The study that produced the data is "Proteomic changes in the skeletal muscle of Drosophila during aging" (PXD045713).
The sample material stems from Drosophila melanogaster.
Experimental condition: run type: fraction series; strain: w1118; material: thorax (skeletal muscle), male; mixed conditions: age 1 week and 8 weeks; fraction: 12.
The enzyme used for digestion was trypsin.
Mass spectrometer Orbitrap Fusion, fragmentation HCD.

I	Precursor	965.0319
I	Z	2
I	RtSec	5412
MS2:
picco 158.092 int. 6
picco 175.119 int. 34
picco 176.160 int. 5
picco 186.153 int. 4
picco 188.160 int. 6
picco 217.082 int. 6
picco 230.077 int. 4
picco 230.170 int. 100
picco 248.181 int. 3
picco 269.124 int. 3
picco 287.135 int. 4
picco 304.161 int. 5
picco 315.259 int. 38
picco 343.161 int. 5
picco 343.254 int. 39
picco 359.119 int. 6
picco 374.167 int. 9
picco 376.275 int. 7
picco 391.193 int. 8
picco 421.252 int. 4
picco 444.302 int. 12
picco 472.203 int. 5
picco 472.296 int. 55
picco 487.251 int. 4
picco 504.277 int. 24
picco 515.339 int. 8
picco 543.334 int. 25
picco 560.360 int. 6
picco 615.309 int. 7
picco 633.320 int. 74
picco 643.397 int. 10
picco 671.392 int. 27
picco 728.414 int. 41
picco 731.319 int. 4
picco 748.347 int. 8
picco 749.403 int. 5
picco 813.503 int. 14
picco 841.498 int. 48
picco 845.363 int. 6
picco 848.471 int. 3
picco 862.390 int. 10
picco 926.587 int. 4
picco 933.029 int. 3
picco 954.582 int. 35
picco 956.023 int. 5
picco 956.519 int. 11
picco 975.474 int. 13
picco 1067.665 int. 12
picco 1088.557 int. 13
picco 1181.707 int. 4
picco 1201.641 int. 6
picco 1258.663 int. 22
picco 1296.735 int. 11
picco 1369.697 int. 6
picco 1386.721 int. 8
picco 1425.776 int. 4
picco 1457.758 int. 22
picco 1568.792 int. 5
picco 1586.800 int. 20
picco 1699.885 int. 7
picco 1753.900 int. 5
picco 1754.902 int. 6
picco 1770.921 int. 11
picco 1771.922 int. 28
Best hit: [+229.1629]-IEAQGLLLNDELSER
P(correct): 99%
PTMs: a TMT 6/10/11-plex tag on the N-terminus
Elemental formula: C80[13C]4H142N21[15N]O29
Monoisotopic mass: 1928.0418 Da
Intensity explained: 89%
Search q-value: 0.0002
Measured neutral mass: 1928.049 Da
Labelled peaks: 175.119 is y(1) | 304.161 is y(2) | 391.193 is y(3) | 504.277 is y(4) | 633.320 is y(5) | 748.347 is y(6) | 862.390 is y(7) | 975.474 is y(8) | 1088.557 is y(9) | 1201.641 is y(10) | 1258.663 is y(11) | 1386.721 is y(12) | 1457.758 is y(13) | 1586.800 is y(14) | 343.254 is b(1) | 472.296 is b(2) | 543.334 is b(3) | 671.392 is b(4) | 728.414 is b(5) | 841.498 is b(6) | 954.582 is b(7) | 1067.665 is b(8) | 1181.707 is b(9) | 1296.735 is b(10) | 1425.776 is b(11) | 158.092 is y(1)-NH3 | 287.135 is y(2)-NH3 | 374.167 is y(3)-NH3 | 487.251 is y(4)-NH3 | 615.309 is y(5)-H2O | 731.319 is y(6)-NH3 | 845.363 is y(7)-NH3 | 1369.697 is y(12)-NH3 | 1568.792 is y(14)-H2O | 315.259 is a(1) | 444.302 is a(2) | 515.339 is a(3) | 643.397 is a(4) | 813.503 is a(6) | 926.587 is a(7) | 956.023 is prec-H2O^2+ | 956.519 is prec-NH3^2+ | 217.082 is internal SE | 230.077 is internal ND | 343.161 is internal LND | 359.119 is internal NDE | 472.203 is internal LNDE | 230.170 is cleaved tag